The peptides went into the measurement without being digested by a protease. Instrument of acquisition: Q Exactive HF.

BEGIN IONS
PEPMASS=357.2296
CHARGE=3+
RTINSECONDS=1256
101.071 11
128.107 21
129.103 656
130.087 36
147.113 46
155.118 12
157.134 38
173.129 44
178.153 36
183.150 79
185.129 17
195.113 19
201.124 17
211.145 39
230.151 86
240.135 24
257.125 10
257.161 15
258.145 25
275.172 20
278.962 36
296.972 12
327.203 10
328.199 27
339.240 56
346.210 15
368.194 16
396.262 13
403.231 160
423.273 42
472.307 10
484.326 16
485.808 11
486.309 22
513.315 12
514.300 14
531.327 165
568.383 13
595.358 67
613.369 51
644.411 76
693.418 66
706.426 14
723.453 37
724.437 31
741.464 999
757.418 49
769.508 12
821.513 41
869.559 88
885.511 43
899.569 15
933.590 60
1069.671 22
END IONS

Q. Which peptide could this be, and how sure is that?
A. VTKPIKGAQK - confident, 99%

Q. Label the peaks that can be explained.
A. 101.07 is immonium Q, 129.10 is y1-H2O, 130.09 is y1-NH3, 147.11 is y1, 173.13 is a2, 183.15 is internal PI-CO, 201.12 is b2, 211.15 is internal PI, 230.15 is internal TK, 257.13 is internal GAQ, 257.16 is y2-H2O, 258.15 is y2-NH3, 275.17 is y2, 327.20 is internal TKP, 328.20 is y3-H2O, 339.24 is internal KPI, 346.21 is y3, 396.26 is internal PIKG, 403.23 is y4, 485.81 is y9++, 514.30 is y5-NH3, 531.33 is y5, 595.36 is internal PIKGAQ, 644.41 is y6, 724.44 is y7-NH3, 741.46 is y7, 869.56 is y8, 1069.67 is precursor

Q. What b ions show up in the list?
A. b2.

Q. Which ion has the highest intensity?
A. m/z 741.464 corresponds to y7, i.e. the last 7 residues (PIKGAQK), charge 1+.